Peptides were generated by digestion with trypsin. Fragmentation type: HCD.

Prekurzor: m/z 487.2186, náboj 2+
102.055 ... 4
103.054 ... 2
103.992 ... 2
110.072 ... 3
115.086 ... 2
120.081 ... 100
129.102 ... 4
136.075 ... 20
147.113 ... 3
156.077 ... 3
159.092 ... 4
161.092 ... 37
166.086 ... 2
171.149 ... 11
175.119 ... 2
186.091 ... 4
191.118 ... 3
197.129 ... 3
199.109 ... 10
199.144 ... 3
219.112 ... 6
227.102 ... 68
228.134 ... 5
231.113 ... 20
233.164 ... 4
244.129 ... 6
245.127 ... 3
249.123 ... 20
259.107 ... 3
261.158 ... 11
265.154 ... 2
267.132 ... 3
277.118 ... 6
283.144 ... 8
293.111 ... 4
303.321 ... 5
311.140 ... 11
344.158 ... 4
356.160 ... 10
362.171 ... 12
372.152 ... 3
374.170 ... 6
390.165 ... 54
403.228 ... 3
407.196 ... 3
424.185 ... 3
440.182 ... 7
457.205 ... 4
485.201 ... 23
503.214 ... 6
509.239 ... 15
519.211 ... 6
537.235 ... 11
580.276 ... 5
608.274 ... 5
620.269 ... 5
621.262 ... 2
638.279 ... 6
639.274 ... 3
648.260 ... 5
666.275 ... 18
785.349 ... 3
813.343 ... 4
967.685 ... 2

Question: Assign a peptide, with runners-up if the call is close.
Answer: EFPEYFAA [fairly confident, 95%]

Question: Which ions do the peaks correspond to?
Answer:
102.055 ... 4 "a(1)"
103.054 ... 2 "unassigned"
103.992 ... 2 "unassigned"
110.072 ... 3 "unassigned"
115.086 ... 2 "unassigned"
120.081 ... 100 "Imm-F"
129.102 ... 4 "unassigned"
136.075 ... 20 "Imm-Y"
147.113 ... 3 "unassigned"
156.077 ... 3 "unassigned"
159.092 ... 4 "unassigned"
161.092 ... 37 "y(2)"
166.086 ... 2 "unassigned"
171.149 ... 11 "unassigned"
175.119 ... 2 "unassigned"
186.091 ... 4 "unassigned"
191.118 ... 3 "int. FA-CO"
197.129 ... 3 "unassigned"
199.109 ... 10 "int. PE-CO"
199.144 ... 3 "unassigned"
219.112 ... 6 "int. FA"
227.102 ... 68 "int. PE"
228.134 ... 5 "unassigned"
231.113 ... 20 "unassigned"
233.164 ... 4 "unassigned"
244.129 ... 6 "unassigned"
245.127 ... 3 "int. FP"
249.123 ... 20 "a(2)"
259.107 ... 3 "b(2)-H2O"
261.158 ... 11 "unassigned"
265.154 ... 2 "unassigned"
267.132 ... 3 "unassigned"
277.118 ... 6 "b(2)"
283.144 ... 8 "int. YF-CO"
293.111 ... 4 "int. EY"
303.321 ... 5 "unassigned"
311.140 ... 11 "int. YF"
344.158 ... 4 "unassigned"
356.160 ... 10 "b(3)-H2O"
362.171 ... 12 "unassigned"
372.152 ... 3 "int. PEY-H2O"
374.170 ... 6 "b(3)"
390.165 ... 54 "int. PEY"
403.228 ... 3 "unassigned"
407.196 ... 3 "unassigned"
424.185 ... 3 "unassigned"
440.182 ... 7 "int. EYF"
457.205 ... 4 "unassigned"
485.201 ... 23 "b(4)-H2O"
503.214 ... 6 "b(4)"
509.239 ... 15 "unassigned"
519.211 ... 6 "unassigned"
537.235 ... 11 "int. FPEY"
580.276 ... 5 "unassigned"
608.274 ... 5 "int. PEYFA"
620.269 ... 5 "unassigned"
621.262 ... 2 "unassigned"
638.279 ... 6 "a(5)"
639.274 ... 3 "unassigned"
648.260 ... 5 "b(5)-H2O"
666.275 ... 18 "b(5)"
785.349 ... 3 "a(6)"
813.343 ... 4 "b(6)"
967.685 ... 2 "unassigned"

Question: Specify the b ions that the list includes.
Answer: b2, b3, b4, b5 and b6.

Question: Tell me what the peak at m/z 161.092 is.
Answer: The ion observed at m/z 161.092 is y(2). It represents the last 2 residues (AA), charge 1+.